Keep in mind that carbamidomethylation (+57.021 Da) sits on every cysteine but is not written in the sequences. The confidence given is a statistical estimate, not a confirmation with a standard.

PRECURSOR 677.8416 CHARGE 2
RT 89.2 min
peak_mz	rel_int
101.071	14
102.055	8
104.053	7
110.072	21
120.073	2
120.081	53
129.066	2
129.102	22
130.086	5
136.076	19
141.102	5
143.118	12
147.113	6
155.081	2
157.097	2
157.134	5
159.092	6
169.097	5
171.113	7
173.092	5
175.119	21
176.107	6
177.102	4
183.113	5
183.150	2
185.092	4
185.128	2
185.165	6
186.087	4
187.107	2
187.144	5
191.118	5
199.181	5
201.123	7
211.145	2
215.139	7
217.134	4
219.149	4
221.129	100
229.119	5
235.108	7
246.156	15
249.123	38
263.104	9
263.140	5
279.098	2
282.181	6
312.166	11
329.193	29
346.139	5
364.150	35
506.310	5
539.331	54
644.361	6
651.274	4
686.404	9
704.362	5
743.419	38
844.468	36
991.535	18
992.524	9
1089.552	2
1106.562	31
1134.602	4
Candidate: TFDFTGFPLPGR - 99%
Modified residues: none; Elemental formula: C65H91N15O17; Share of listed intensity explained: 64%; Backbone bonds with an ion: 8 of 11; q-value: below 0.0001; Protein: TonB-dependent receptor (MXAN_6579, Q1CY23)
Peak identities: 120.081 immonium F; 155.081 int(PG); 175.119 y1; 183.150 int(PL-CO); 211.145 int(PL); 221.129 a2; 235.108 int(FD-CO); 249.123 b2; 263.104 int(FD); 312.166 y3-NH3; 329.193 y3; 346.139 b3-H2O; 364.150 b3; 539.331 y5; 651.274 b6-H2O; 686.404 y6; 743.419 y7; 844.468 y8; 991.535 y9; 1106.562 y10

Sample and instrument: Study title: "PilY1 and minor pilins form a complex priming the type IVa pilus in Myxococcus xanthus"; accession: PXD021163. The origin of the sample is Myxococcus xanthus DK 1622. Sample conditions: strain: DK1622 derivative. Proteolysis was carried out with trypsin. The measurements were made on Q Exactive.